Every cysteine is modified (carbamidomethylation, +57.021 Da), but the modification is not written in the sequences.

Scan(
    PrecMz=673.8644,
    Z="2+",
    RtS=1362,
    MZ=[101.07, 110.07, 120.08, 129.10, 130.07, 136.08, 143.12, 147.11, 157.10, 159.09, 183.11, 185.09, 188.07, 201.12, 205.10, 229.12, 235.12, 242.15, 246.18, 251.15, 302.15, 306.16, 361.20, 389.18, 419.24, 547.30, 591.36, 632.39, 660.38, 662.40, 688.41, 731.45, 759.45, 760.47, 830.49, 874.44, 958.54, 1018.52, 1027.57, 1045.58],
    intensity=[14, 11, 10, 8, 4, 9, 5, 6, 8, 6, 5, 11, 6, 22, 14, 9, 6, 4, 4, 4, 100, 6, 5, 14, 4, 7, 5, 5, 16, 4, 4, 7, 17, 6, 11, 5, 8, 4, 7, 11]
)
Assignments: 205.10: y1 +W, 302.15: y2 +P, 389.18: y3 +S, 306.16: b3 +APH, 419.24: b4 +I, 547.30: b5 +Q, 660.38: b6 +L, 759.45: b7 +V, 830.49: b8 +A, 958.54: b9 +Q, 1045.58: b10 +S, 1027.57: b10-H2O, 632.39: a6, 731.45: a7, 157.10: int SP-CO, 185.09: int SP, 235.12: int PH, 242.15: int IQ, 251.15: int HI, 688.41: int PHIQLV, 101.07: imm(Q), 110.07: imm(H), 159.09: imm(W)
Call: APHIQLVAQSPW
Assignment confidence: 0.99
Next best: none
Molecular formula: C63H95N17O16; Precursor error: -0.0 ppm; Explained intensity: 72%; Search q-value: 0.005; Measured neutral mass: 1345.714 Da; Order not shown by the fragments: A1-H3

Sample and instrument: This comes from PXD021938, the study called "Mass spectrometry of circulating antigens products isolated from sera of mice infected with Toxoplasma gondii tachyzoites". Sample conditions: organism: Mus musculus infected with Toxoplasma gondii; material: serum; treatment: infection with T. gondii RH tachyzoites; time: 60 h post-infection; extract: immunoprecipitation with anti-ESA mouse serum, SDS-PAGE. The proteins were cleaved with trypsin. Data acquired on Q Exactive HF.